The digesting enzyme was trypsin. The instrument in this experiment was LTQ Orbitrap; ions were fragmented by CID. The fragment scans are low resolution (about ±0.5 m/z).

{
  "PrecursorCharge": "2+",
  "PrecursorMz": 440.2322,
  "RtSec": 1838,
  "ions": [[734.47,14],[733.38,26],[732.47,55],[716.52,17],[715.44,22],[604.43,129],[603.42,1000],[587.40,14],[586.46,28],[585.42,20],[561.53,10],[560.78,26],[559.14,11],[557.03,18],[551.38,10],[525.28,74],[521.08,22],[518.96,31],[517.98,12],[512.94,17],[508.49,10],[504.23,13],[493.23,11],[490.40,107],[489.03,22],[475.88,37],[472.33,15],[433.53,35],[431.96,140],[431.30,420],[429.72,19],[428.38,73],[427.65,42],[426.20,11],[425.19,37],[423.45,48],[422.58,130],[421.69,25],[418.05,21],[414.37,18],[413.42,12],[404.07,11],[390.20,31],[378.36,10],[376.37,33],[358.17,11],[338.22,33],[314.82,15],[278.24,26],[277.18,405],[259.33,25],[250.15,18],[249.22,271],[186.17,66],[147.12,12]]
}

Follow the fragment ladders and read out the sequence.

Since the precursor at m/z 440.2322 has charge 2+, its neutral mass is 878.450 Da.

y ions, from the C-terminus, starting at water plus a proton (19.018):
y(n) 376.37: +357.35 = residues not identified by this step
y(n) 490.40: +114.03 = N
y(n) 603.42: +113.02 = L/I
y(n) 732.47: +129.05 = E
From the end of the y ladder to the whole peptide (MH+): 146.99 = F

b series (read from the N-terminus; start 1.007, a proton):
b2 277.18: +276.17 = tentatively E + F, or E + M(+15.99), or L/I + Y, order unknown
b3 390.20: +113.02 = L/I
b(n) 733.38: +343.18 = residues not identified by this step
From: last b ion; to: whole peptide (MH+ - H2O); difference: 128.07 = K/Q

From b 733.38, y 376.37 and the neutral mass: 229.29 = tentatively D + N, or K/Q + T, order unknown

So far the sequence reads FELN{229.29}(K/Q), with masses in place of the unread parts. Any L could be I.

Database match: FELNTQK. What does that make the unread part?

The gap of 229.29 is TQ, calculated 229.106.
The whole peptide comes to 878.450 Da, against 878.450 measured.

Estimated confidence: 95%
Ion assignments:
- 249.22: a2
- 277.18: b2
- 376.37: y3
- 390.20: b3
- 431.30: prec-H2O^2
- 490.40: y4
- 586.46: y5-NH3
- 603.42: y5
- 604.43: y5 isotope
- 732.47: y6
- 733.38: b6
- 734.47: b6 isotope